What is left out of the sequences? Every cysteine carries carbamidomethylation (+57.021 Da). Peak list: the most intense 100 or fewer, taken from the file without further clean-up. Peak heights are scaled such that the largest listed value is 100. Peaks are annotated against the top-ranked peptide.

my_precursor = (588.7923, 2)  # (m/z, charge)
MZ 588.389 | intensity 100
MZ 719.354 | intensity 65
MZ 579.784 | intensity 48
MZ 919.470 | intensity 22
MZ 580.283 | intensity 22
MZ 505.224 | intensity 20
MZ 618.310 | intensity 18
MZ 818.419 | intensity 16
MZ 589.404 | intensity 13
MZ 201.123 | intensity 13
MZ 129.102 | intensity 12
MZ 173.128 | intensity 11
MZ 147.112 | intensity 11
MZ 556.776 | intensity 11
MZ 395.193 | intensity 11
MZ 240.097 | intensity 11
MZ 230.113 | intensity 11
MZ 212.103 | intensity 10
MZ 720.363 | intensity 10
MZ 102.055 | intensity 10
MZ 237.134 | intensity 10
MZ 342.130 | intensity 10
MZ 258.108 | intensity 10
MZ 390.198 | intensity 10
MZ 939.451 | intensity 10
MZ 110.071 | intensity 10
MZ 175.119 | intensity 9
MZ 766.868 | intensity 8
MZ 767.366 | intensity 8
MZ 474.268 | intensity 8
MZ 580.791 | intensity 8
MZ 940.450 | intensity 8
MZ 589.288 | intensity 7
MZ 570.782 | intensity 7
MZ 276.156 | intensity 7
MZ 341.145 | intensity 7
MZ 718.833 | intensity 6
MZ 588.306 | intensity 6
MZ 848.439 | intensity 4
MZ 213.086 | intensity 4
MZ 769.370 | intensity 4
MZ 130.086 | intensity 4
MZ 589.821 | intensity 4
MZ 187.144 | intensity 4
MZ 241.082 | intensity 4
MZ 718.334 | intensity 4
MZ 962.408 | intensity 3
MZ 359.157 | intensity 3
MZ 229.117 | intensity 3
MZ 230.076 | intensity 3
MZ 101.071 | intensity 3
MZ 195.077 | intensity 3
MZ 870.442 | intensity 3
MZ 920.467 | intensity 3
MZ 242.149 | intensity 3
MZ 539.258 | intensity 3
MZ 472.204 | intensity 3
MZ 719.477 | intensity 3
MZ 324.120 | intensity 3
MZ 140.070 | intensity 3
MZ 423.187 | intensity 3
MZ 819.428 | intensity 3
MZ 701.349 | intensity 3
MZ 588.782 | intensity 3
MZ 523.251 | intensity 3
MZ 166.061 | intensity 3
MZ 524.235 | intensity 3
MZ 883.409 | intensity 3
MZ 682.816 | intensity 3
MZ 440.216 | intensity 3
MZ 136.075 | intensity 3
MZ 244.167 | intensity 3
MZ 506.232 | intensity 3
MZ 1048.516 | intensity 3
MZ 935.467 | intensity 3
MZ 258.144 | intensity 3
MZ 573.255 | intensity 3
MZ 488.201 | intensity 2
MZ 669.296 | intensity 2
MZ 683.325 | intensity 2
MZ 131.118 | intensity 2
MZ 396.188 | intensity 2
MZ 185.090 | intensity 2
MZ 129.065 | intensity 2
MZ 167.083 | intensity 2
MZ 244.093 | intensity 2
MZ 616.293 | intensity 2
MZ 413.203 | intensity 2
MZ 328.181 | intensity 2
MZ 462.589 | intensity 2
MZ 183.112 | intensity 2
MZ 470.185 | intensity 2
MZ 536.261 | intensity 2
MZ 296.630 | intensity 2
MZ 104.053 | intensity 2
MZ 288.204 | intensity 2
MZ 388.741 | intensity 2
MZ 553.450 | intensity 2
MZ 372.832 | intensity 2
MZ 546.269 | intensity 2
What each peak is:
147.112: y1 +K
276.156: y2 +E
390.198: y3 +N
505.224: y4 +D
618.310: y5 +I
719.354: y6 +T
818.419: y7 +V
919.470: y8 +T
1048.516: y9 +E
258.108: b2 +QE
359.157: b3 +T
129.102: y1-H2O
130.086: y1-NH3
258.144: y2-H2O
488.201: y4-NH3
701.349: y6-H2O
240.097: b2-H2O
241.082: b2-NH3
341.145: b3-H2O
342.130: b3-NH3
440.216: b4-H2O
769.370: b7-H2O
883.409: b8-H2O
101.071: a1
230.113: a2
579.784: prec-H2O++
173.128: int TV-CO
183.112: int TV-H2O
201.123: int TV
229.117: int ID
230.076: int DN
244.093: int NE
472.204: int IDNE
102.055: immonium E
506.232: y4 13C
580.283: prec-H2O++ 13C
720.363: y6 13C
819.428: y7 13C
920.467: y8 13C
Peptide matches:
- QETVTIDNEK, confident
Elemental formula: C48H81N13O21
Calculated mass: 1175.5670 Da
Mass error: +2.6 ppm
Share of listed intensity explained: 53%
Protein: Gastrokine-2 (GKN2, Q86XP6)
Residues: 37-46

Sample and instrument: Source species: Homo sapiens. Sample conditions: fraction: 01. Ion dissociation was performed by HCD.